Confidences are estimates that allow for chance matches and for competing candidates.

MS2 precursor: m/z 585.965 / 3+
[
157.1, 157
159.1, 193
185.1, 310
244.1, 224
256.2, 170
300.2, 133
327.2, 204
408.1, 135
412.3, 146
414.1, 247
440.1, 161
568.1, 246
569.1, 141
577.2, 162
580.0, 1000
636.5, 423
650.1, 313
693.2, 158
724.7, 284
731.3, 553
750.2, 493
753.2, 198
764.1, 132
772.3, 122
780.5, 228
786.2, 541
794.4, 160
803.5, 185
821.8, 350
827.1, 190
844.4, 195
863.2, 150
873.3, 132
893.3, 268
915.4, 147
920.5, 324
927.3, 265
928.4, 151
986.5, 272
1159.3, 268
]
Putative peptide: VHADLNWGLNDIFNK (near certain, 99%)
Theoretical neutral mass: 1754.8740 Da
Share of listed intensity explained: 38%
Observed mass: 1754.873 Da
Assigned peaks:
159.1 W immonium
244.1 y2-NH3
408.1 y3
580.0 prec-H2O(3+)
636.5 y5
650.1 b6
724.7 y12(2+)
750.2 y6
863.2 y7
893.3 b8
920.5 y8

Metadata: Proteolysis: trypsin. The fragmentation method was HCD, and the measurements were made on Orbitrap Fusion Lumos. Expect fragment mass errors of up to 0.5 m/z.